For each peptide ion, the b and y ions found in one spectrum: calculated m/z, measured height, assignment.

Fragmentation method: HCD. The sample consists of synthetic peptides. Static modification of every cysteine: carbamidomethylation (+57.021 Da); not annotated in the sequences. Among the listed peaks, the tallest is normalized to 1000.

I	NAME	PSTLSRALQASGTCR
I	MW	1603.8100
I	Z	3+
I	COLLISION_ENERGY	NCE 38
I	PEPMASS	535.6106
#Product m/z	Abundance	Annotation
175.119	170	y1
185.092	100	b2
286.140	30	b3
321.682	10	b6 2+
335.150	30	y2
357.201	10	b7 2+
493.219	80	y4
560.288	40	y10 2+
580.251	170	y5
603.804	130	y11 2+
651.288	180	y6
660.346	170	y12 2+
710.870	470	y13 2+
713.394	10	b7
754.386	1000	y14 2+
779.346	120	y7
826.478	30	b8
892.431	80	y8
963.468	140	y9

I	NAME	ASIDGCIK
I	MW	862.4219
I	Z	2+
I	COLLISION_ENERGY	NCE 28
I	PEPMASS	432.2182
#Product m/z	Abundance	Annotation
147.113	30	y1
159.076	210	b2
260.197	50	y2
353.184	120	y6 2+
396.700	20	y7 2+
420.228	20	y3
477.249	320	y4
592.276	1000	y5
705.360	520	y6
792.392	200	y7

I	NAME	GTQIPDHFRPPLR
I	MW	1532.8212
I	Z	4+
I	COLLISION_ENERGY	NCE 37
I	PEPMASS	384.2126
#Product m/z	Abundance	Annotation
159.076	120	b2
175.119	540	y1
241.658	40	y4 2+
288.203	50	y2
308.184	110	y7 3+
319.708	60	y5 2+
346.526	20	y8 3+
378.877	120	y9 3+
385.256	110	y3
393.243	280	y6 2+
461.772	1000	y7 2+
482.309	570	y4
519.286	360	y8 2+
567.812	620	y9 2+
624.354	30	y10 2+
638.410	20	y5
785.478	20	y6

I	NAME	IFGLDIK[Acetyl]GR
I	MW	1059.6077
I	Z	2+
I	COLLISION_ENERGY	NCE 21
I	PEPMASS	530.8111
#Product m/z	Abundance	Annotation
232.140	70	y2
261.160	450	b2
318.181	130	b3
400.735	40	y7 2+
402.246	90	y3
431.265	70	b4
474.269	240	y8 2+
515.330	80	y4
546.292	60	b5
630.357	300	y5
659.376	20	b6
743.441	70	y6
800.462	1000	y7
829.482	40	b7
947.531	150	y8

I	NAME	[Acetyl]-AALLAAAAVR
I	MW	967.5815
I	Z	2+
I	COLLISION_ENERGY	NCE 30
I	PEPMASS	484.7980
#Product m/z	Abundance	Annotation
175.119	60	y1
185.092	230	b2
274.187	60	y2
298.176	920	b3
336.214	30	y7 2+
345.224	120	y3
392.756	20	y8 2+
411.260	360	b4
416.262	220	y4
482.297	150	b5
487.299	450	y5
553.334	50	b6
558.336	1000	y6
624.372	20	b7
671.420	570	y7
784.504	40	y8

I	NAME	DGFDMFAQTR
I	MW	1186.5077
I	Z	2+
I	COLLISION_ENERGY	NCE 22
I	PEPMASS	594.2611
#Product m/z	Abundance	Annotation
173.056	60	b2
175.119	70	y1
276.167	190	y2
320.124	280	b3
377.189	20	y6 2+
404.225	250	y3
434.703	10	y7 2+
435.151	400	b4
475.262	720	y4
508.237	200	y8 2+
536.748	30	y9 2+
566.192	230	b5
622.331	1000	y5
713.260	140	b6
753.371	460	y6
784.297	70	b7
868.398	800	y7
912.356	20	b8
1013.403	10	b9
1015.467	30	y8

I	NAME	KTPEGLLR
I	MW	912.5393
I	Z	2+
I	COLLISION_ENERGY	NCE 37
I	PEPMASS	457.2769
#Product m/z	Abundance	Annotation
175.119	140	y1
230.150	50	b2
288.203	20	y2
342.706	190	y6 2+
458.309	340	y4
587.351	240	y5
684.404	1000	y6
785.452	140	y7

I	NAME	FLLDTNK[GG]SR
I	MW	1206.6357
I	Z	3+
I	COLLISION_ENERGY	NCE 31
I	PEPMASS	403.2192
#Product m/z	Abundance	Annotation
175.119	190	y1
261.160	350	b2
262.151	800	y2
309.670	30	y4 2+
360.193	90	y5 2+
374.244	40	b3
474.249	60	y7 2+
489.271	20	b4
504.289	470	y3
618.332	430	y4
719.379	720	y5
834.406	1000	y6
947.490	100	y7

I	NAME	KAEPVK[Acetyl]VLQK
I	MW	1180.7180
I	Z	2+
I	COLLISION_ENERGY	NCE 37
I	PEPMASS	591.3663
#Product m/z	Abundance	Annotation
147.113	263	y1
200.139	184	b2
275.171	211	y2
329.182	448	b3
348.208	250	b6 2+
378.753	13	y6 2+
388.255	355	y3
397.742	39	b7 2+
426.235	13	b4
427.279	132	y7 2+
487.324	329	y4
525.303	132	b5
657.429	355	y5
695.409	263	b6
756.498	118	y6
794.477	382	b7
853.551	1000	y7
907.561	197	b8
982.593	224	y8
1035.620	53	b9
1053.630	276	y9

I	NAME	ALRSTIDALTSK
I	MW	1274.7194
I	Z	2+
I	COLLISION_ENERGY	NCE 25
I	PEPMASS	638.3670
#Product m/z	Abundance	Annotation
147.113	314	y1
185.128	57	b2
234.145	686	y2
335.193	543	y3
341.230	86	b3
414.732	143	b8 2+
448.277	143	y4
471.274	86	b9 2+
519.314	943	y5
521.798	171	b10 2+
546.306	29	y10 2+
634.341	86	y6
642.393	86	b6
757.420	1000	b7
828.457	371	b8
935.504	86	y9
941.541	571	b9
1042.589	486	b10
1129.621	229	b11

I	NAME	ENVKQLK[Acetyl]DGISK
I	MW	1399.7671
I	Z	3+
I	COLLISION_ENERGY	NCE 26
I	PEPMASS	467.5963
#Product m/z	Abundance	Annotation
147.113	90	y1
234.145	280	y2
244.093	70	b2
260.142	10	y5 2+
343.161	40	b3
345.195	110	y6 2+
347.229	40	y3
401.737	90	y7 2+
404.250	330	y4
465.766	30	y8 2+
519.277	1000	y5
529.814	670	y9 2+
579.348	350	y10 2+
599.315	20	b5
636.370	110	y11 2+
689.383	400	y6
802.467	100	y7
930.525	80	y8